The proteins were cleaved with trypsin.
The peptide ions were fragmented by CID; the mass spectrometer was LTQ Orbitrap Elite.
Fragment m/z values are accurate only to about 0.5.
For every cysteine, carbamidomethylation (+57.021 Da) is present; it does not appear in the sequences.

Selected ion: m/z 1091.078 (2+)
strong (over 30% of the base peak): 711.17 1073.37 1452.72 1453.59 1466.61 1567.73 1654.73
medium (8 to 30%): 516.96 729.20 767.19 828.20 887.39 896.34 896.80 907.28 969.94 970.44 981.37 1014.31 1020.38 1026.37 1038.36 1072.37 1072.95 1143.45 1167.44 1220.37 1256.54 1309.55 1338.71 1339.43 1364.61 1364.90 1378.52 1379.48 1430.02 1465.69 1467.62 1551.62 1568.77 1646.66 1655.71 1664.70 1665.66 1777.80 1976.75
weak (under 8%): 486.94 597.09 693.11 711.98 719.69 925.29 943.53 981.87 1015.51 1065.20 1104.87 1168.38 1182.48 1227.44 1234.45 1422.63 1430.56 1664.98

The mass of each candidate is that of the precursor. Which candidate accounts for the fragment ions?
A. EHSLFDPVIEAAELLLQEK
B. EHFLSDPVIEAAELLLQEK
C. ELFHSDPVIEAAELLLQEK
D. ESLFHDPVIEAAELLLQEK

ELFHSDPVIEAAELLLQEK (C). Match counts for b and y ions: 17 for A, 19 for B, 21 for C and 17 for D.

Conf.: 99%
Peak labels: y8 (943.53), y9 (1014.31), y10 (1143.45), y11 (1256.54), y13 (1452.72), y14 (1567.73), y15 (1654.73), y16(2+) (896.34), y17(2+) (969.94), y18(2+) (1026.37), b6 (729.20), b8 (925.29), b9 (1038.36), b10 (1167.44), b12 (1309.55), b13(2+) (719.69), b14 (1551.62), b15 (1664.70), b16 (1777.80), y12-17 (1338.71), y16-18(2+) (887.39), b5-17 (597.09), b6-18 (711.17), b8-18 (907.28), b9-18 (1020.38), b11-18 (1220.37), b15-18 (1646.66), b6-18 isotope (711.98), b10 isotope (1168.38), y13 isotope (1453.59), y14 isotope (1568.77), y15 isotope (1655.71)